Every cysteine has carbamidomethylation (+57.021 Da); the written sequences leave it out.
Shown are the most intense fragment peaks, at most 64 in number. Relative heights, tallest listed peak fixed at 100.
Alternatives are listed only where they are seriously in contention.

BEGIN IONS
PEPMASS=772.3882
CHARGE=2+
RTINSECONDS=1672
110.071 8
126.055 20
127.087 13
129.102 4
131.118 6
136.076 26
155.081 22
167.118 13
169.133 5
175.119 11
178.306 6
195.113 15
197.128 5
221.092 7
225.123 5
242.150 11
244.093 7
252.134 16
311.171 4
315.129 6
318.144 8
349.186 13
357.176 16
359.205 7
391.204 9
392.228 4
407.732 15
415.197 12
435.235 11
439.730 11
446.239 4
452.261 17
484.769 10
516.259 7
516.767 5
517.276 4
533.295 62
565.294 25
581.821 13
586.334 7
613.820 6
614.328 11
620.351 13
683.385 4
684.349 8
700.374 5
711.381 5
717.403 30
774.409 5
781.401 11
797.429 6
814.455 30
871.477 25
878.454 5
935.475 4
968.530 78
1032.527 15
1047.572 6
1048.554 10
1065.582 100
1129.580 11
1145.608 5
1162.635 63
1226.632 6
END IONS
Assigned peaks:
| m/z | ion |
|---|---|
| 175.119 | y1+ +R |
| 516.259 | y4+ +PPM(+15.99) |
| 684.349 | y6+ +PA |
| 781.401 | y7+ +P |
| 391.204 | y7++ |
| 878.454 | y8+ +P |
| 439.730 | y8++ |
| 935.475 | y9+ +G |
| 1032.527 | y10+ +P |
| 516.767 | y10++ |
| 1129.580 | y11+ +P |
| 565.294 | y11++ |
| 1226.632 | y12+ +P |
| 613.820 | y12++ |
| 221.092 | b2+ +YG |
| 318.144 | b3+ +P |
| 415.197 | b4+ +P |
| 452.261 | y4-CH4SO+ |
| 620.351 | y6-CH4SO+ |
| 717.403 | y7-CH4SO+ |
| 359.205 | y7-CH4SO++ |
| 814.455 | y8-CH4SO+ |
| 407.732 | y8-CH4SO++ |
| 871.477 | y9-CH4SO+ |
| 968.530 | y10-CH4SO+ |
| 484.769 | y10-CH4SO++ |
| 1065.582 | y11-CH4SO+ |
| 533.295 | y11-CH4SO++ |
| 1162.635 | y12-CH4SO+ |
| 581.821 | y12-CH4SO++ |
| 252.134 | internal GPP |
| 349.186 | internal GPPP |
| 446.239 | internal PPPPG |
| 517.276 | internal PGPPPA |
| 136.076 | Y immonium |
ID: YGPPPPGPPPAPPM(+15.99)R - 99%
Mass error: -2.2 ppm
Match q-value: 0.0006
Protein match: RRM domain-containing protein (O3P69_016372, A0AAW0TDX0)
Species: Scylla paramamosain
Observed mass: 1542.762 Da
Residues the ladder does not order: Y1-G2, P10-A11, P12-M14

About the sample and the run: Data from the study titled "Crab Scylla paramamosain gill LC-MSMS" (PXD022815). The biological source of the sample is Scylla paramamosain. Proteolysis: trypsin. Instrument = Orbitrap Fusion Lumos; fragmentation = HCD.